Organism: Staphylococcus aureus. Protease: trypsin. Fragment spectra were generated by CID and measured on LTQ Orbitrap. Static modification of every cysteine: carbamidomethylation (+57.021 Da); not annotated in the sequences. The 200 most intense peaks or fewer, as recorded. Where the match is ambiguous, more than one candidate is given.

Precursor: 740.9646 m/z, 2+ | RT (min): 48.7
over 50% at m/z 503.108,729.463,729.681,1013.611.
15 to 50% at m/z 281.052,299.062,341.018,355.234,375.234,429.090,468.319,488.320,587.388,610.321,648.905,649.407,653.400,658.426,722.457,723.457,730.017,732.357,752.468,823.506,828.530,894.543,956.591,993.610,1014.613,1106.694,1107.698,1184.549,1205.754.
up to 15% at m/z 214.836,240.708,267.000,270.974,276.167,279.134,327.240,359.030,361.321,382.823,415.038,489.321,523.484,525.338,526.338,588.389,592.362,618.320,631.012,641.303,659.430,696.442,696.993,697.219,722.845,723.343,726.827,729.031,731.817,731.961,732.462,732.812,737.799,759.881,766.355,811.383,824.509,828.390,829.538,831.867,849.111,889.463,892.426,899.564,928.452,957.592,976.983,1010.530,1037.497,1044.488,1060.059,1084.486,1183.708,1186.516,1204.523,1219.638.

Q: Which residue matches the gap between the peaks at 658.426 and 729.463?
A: Difference 71.037, in line with alanine (A) (residue mass 71.037).

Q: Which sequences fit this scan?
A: {"AILGIGGAVAAVLVTR": "99%"}

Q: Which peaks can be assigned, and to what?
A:
276.167 y2
327.240 a4
355.234 b4
375.234 y3
468.319 b5
488.320 y4
489.321 y4 isotope
525.338 b6
587.388 y5
588.389 y5 isotope
592.362 y13(2+)
648.905 y14(2+)
649.407 y14(2+) isotope
653.400 b8
658.426 y6
659.430 y6 isotope
696.442 y15-18(2+)
729.463 y7
731.961 prec-18(2+)
732.462 prec-18(2+) isotope
752.468 b9
823.506 b10
824.509 b10 isotope
828.530 y8
829.538 y8 isotope
894.543 b11
899.564 y9
956.591 y10
957.592 y10 isotope
993.610 b12
1013.611 y11
1014.613 y11 isotope
1106.694 b13
1107.698 b13 isotope
1183.708 y13
1205.754 b14

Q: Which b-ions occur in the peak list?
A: b4, b5, b6, b8, b9, b10, b11, b12, b13 and b14.